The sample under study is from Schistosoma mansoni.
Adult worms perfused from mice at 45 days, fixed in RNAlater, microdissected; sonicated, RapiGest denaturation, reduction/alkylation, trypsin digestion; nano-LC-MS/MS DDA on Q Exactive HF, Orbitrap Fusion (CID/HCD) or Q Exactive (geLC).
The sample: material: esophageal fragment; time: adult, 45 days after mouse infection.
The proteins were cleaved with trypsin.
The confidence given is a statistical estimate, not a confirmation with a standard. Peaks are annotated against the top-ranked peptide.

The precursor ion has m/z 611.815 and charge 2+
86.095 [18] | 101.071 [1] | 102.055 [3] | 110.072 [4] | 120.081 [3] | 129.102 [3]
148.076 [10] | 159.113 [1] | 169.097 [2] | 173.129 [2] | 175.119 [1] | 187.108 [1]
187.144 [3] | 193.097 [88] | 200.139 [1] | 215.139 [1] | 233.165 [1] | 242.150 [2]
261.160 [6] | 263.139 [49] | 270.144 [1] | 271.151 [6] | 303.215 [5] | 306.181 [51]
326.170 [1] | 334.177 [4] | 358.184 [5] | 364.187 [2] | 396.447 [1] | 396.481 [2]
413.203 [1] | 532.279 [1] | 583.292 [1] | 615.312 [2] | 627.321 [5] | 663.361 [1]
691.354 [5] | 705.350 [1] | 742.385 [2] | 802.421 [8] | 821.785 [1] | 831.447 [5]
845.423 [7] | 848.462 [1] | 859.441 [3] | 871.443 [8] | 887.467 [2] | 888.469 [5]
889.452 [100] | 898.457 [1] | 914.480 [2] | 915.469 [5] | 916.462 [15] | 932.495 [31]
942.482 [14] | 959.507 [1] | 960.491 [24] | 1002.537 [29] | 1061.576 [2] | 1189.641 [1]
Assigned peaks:
263.139  y2 +PF
364.187  y3 +T
532.279  y5 +PA
802.421  y7 +NR
889.452  y8 +S
1002.537  y9 +L
334.177  b2 +(cam)-YL
691.354  b5 +SNR
859.441  b7 +PA
960.491  b8 +T
148.076  y1-H2O
871.443  y8-H2O
942.482  b8-H2O
193.097  a1
306.181  a2
663.361  a5
831.447  a7
932.495  a8
169.097  internal PA
270.144  internal PAT
271.151  internal NR
358.184  internal SNR
86.095  immonium L/I
120.081  immonium F
What it could be:
  (cam)-YLSNRPATPF (prob. 90%)
Mods: carbamidomethylation on the N-terminus; Calculated mass: 1221.6142 Da; Matched intensity: 83%; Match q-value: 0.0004; Measured neutral mass: 1221.615 Da